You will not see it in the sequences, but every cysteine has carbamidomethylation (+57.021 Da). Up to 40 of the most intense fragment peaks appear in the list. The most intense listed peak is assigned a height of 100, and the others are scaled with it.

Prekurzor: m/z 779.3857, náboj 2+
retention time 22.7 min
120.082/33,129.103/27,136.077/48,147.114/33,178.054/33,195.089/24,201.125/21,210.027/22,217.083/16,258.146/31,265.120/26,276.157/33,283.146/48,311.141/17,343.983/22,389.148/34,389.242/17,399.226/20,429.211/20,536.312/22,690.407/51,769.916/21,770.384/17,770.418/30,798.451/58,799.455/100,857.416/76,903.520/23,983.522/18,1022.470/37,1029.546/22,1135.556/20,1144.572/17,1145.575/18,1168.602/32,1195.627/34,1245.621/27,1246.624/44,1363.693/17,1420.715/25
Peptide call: HGGGSGIQNVDLFEK (0.90)
Mods: none; Molecular formula: C67H104N20O23; Intensity explained: 26%; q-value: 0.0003; Protein: Putative thyroid hormone sulfotransferase (KsCSTR_39700, Q1PUG5); Residues: 41-55; Organism: Kuenenia stuttgartiensis; Residues the ladder does not order: G3-D11
Explained peaks: 147.114 -> y1 | 276.157 -> y2 | 536.312 -> y4 | 1363.693 -> y13 | 1420.715 -> y14 | 195.089 -> b2 | 1022.470 -> b11 | 1135.556 -> b12 | 129.103 -> y1-H2O | 258.146 -> y2-H2O | 770.384 -> precursor-H2O++ | 120.082 -> imm(F)

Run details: Species of origin: Candidatus Kuenenia stuttgartensis. Experimental condition: run type: fraction series; strain: CSTR1; material: cell extract; extract: size exclusion fraction F3 (0.5 mL); fraction: F3. The sample was digested using trypsin. MS/MS on Orbitrap Fusion, fragmentation by HCD.